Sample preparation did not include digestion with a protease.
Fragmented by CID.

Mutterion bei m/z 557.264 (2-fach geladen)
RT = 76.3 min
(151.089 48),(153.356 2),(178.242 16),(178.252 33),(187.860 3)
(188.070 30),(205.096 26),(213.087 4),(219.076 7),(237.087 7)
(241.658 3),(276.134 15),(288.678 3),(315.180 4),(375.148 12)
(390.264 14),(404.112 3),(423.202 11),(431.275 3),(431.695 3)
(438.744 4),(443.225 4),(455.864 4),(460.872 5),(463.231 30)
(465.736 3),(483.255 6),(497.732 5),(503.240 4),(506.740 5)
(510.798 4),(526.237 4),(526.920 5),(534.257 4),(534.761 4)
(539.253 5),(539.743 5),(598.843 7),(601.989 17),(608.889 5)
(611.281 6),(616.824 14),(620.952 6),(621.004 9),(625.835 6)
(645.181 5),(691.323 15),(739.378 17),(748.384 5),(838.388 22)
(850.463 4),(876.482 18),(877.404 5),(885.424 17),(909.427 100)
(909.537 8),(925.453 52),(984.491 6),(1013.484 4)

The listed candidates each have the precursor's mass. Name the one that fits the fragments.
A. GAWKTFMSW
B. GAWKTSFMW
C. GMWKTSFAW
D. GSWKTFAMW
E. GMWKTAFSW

C
Matched b and y ions by option: 2 for A, 2 for B, 12 for C, 2 for D and 8 for E.

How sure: 0.99
Ions assigned:
205.10  y_1
276.13  y_2
315.18  internal WK
375.15  b_3
423.20  y_3
463.23  y_7²⁺
503.24  b_4
611.28  y_5
691.32  b_6
739.38  y_6
838.39  b_7
909.43  b_8
925.45  y_7